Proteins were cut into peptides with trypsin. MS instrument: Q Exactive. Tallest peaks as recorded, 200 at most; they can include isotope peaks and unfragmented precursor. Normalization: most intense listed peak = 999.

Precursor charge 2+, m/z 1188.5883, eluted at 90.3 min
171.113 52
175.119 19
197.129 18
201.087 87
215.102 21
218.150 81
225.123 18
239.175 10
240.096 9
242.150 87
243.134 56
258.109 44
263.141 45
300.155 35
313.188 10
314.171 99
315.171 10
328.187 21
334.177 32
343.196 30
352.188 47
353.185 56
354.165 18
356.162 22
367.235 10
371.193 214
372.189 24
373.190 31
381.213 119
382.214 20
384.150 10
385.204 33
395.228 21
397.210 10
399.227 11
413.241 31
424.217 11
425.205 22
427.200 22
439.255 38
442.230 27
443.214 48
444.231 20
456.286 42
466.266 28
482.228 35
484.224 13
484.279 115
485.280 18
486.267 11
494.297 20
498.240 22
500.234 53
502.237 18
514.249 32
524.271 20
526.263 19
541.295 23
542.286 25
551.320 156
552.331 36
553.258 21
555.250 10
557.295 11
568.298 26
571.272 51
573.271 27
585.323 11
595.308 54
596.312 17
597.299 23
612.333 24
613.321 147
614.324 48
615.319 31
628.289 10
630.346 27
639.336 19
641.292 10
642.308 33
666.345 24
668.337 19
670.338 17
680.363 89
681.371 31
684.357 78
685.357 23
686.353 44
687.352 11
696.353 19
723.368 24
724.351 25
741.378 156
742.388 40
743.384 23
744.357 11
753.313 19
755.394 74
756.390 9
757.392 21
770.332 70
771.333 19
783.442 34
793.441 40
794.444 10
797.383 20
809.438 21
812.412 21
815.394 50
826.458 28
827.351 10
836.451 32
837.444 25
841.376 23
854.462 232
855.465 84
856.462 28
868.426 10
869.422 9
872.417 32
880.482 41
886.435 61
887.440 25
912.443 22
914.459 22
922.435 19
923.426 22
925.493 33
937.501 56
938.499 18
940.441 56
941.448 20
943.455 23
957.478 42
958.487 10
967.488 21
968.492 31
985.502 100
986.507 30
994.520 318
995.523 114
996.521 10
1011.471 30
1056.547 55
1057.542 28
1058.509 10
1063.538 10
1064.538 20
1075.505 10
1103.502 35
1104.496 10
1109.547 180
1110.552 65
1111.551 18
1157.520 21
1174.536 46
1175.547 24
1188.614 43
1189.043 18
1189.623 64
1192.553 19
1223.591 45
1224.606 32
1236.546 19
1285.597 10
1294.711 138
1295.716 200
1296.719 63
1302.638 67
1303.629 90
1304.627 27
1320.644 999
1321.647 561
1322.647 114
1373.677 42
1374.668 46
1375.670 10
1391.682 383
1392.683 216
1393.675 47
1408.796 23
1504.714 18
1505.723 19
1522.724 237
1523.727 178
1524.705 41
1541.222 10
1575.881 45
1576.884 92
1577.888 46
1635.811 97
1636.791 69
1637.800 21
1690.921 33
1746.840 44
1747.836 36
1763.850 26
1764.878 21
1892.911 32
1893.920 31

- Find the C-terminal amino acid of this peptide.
  Lysine (K).

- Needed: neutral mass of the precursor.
  2375.162 Da, which is the difference m/z − 1.00728 multiplied by 2.

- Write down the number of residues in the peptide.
  Residues: 23.

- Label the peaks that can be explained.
  m/z 1320.644: y13
m/z 1321.647: y13+i
m/z 1391.682: y14
m/z 994.520: y10
m/z 1522.724: y15
m/z 854.462: b8
m/z 1392.683: y14+i
m/z 371.193: b4
m/z 1109.547: y11
m/z 1523.727: y15+i
m/z 551.320: y5
m/z 741.378: b7
m/z 613.321: b6
m/z 381.213: y3
m/z 484.279: b5
m/z 1322.647: y13+2i
m/z 995.523: y10+i
m/z 985.502: b9
m/z 314.171: internal-AEL
m/z 1635.811: y16
m/z 1303.629: y13-NH3
m/z 680.363: y6
m/z 201.087: internal-AE
m/z 242.150: b3
m/z 855.465: b8+i
m/z 218.150: y2
m/z 1302.638: y13-H2O
m/z 1110.552: y11+i
m/z 243.134: internal-EL
m/z 353.185: b4-H2O
m/z 937.501: y9
m/z 1056.547: b10
m/z 595.308: b6-H2O
m/z 500.234: internal-ELEQ
m/z 171.113: b2
m/z 443.214: internal-AELE
m/z 614.324: b6+i
m/z 1393.675: y14+2i
m/z 1223.591: y12
m/z 1746.840: y17-NH3
m/z 258.109: internal-EQ
m/z 456.286: a5
m/z 1373.677: y14-H2O
m/z 880.482: y8
m/z 742.388: b7+i
m/z 793.441: y7
m/z 1747.836: y17-NH3+i
m/z 300.155: internal-VAE
m/z 836.451: b8-H2O
m/z 334.177: internal-GLY
m/z 1892.911: y18
m/z 681.371: y6+i
m/z 413.241: internal-VAEL
m/z 373.190: internal-QLM
m/z 1893.920: y18+i
m/z 986.507: b9+i
m/z 343.196: a4
m/z 1057.542: b10+i
m/z 856.462: b8+2i
m/z 466.266: b5-H2O
m/z 1304.627: y13-NH3+i
m/z 1763.850: y17
m/z 724.351: b7-NH3
m/z 837.444: b8-NH3
m/z 723.368: b7-H2O
m/z 967.488: b9-H2O
m/z 382.214: y3+i
m/z 494.297: y4
m/z 444.231: internal-QLMA
m/z 1505.723: y15-H2O+i
m/z 225.123: internal-EL-H2O
m/z 485.280: b5+i
m/z 938.499: y9+i
m/z 1111.551: y11+2i
m/z 1504.714: y15-H2O
m/z 502.237: internal-EQLM
m/z 596.312: b6-H2O+i
m/z 585.323: a6
m/z 384.150: internal-PNN(deam)G
m/z 996.521: y10+2i
m/z 315.171: internal-AEL+i
m/z 794.444: y7+i
m/z 240.096: internal-EQ-H2O

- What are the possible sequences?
  AVAELEQLMAPNN(deam)GGSLEGLYAK
Reliability: 99%